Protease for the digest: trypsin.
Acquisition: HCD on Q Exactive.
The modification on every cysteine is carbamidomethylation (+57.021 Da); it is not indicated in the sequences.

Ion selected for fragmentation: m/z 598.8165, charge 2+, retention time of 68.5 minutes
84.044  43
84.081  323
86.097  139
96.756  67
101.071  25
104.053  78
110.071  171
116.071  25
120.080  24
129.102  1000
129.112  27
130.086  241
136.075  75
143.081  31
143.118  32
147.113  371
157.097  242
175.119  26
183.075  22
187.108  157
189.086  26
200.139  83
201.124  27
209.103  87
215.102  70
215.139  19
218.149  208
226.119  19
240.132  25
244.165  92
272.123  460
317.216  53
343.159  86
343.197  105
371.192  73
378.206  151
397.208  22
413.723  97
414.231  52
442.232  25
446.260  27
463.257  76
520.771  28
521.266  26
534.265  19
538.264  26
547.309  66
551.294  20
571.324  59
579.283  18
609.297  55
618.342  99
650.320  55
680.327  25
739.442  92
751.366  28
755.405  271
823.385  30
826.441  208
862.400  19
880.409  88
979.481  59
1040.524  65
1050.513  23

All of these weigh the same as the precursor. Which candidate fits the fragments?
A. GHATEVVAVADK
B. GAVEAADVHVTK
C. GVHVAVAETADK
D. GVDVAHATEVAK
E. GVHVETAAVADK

D: GVDVAHATEVAK. The number of matched b and y ions is 2 for A, 2 for B, 5 for C, 23 for D and 5 for E.

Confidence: confident
What each peak is:
| m/z | ion |
|---|---|
| 84.044 | Imm-E-H2O |
| 84.081 | Imm-K-NH3 |
| 110.071 | Imm-H |
| 129.102 | a2 |
| 130.086 | y1-NH3 |
| 147.113 | y1 |
| 157.097 | b2 |
| 187.108 | int(VD-CO) |
| 200.139 | y2-H2O |
| 201.124 | y2-NH3 |
| 209.103 | int(AH) |
| 215.102 | int(VD) |
| 218.149 | y2 |
| 272.123 | b3 |
| 317.216 | y3 |
| 343.197 | a4 |
| 371.192 | b4 |
| 378.206 | y7^2 |
| 413.723 | y8^2 |
| 414.231 | a5 |
| 442.232 | b5 |
| 446.260 | y4 |
| 463.257 | y9^2 |
| 520.771 | y10^2 |
| 547.309 | y5 |
| 551.294 | a6 |
| 579.283 | b6 |
| 618.342 | y6 |
| 650.320 | b7 |
| 751.366 | b8 |
| 755.405 | y7 |
| 826.441 | y8 |
| 862.400 | b9-H2O |
| 880.409 | b9 |
| 979.481 | b10 |
| 1040.524 | y10 |
| 1050.513 | b11 |